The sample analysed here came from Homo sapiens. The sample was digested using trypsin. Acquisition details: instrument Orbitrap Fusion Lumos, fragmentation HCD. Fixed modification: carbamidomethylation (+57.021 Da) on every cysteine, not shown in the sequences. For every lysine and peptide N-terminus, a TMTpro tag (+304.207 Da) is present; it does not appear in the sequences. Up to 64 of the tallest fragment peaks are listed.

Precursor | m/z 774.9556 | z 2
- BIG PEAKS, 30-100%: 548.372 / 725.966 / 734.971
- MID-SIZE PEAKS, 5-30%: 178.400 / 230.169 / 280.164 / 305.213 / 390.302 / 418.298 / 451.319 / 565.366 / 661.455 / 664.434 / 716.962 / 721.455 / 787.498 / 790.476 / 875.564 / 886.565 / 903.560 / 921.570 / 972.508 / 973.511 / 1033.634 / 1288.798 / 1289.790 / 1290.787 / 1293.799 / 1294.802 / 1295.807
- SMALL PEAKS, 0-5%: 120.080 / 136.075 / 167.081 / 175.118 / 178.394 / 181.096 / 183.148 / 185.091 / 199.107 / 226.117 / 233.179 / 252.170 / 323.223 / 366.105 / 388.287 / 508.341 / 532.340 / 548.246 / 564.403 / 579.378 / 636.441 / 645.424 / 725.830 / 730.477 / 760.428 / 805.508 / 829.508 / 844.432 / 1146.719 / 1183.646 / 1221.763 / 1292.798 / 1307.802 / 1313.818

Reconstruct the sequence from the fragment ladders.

At charge 2+, a precursor m/z of 774.9556 gives a neutral mass of 1547.897 Da.

We read the y series from the C-terminus, starting from water plus a proton (19.018):
y1 451.319: +432.301 = K(+304.21)
y2 548.372: +97.053 = P
y3 661.455: +113.083 = L/I
From the last y ion up to MH+: 887.45 = a stretch that the mass alone does not identify

The b ions, taken from the N-terminus, build up from a proton (1.007):
b1 418.298: +417.291 = L/I with the terminal +304.21
b2 565.366: +147.068 = F
b3 664.434: +99.068 = V
b4 721.455: +57.021 = G

b 721.455 plus y 661.455 differs from the neutral mass plus two protons by 167.00 = S(+79.97)

Result: LFVGS[Phospho]IPK, 1547.897 Da (calculated). These steps cannot tell L from I.

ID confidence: high, 99%
Peaks accounted for:
mz,ion
120.080,Imm-F
305.213,cleaved tag
390.302,a1
418.298,b1
451.319,y1
548.372,y2
565.366,b2
636.441,a3
661.455,y3
664.434,b3
721.455,b4
725.966,prec-H3PO4^2+
730.477,y4-H3PO4
787.498,y5-H3PO4
790.476,b5-H3PO4
886.565,y6-H3PO4
903.560,b6-H3PO4
1033.634,y7-H3PO4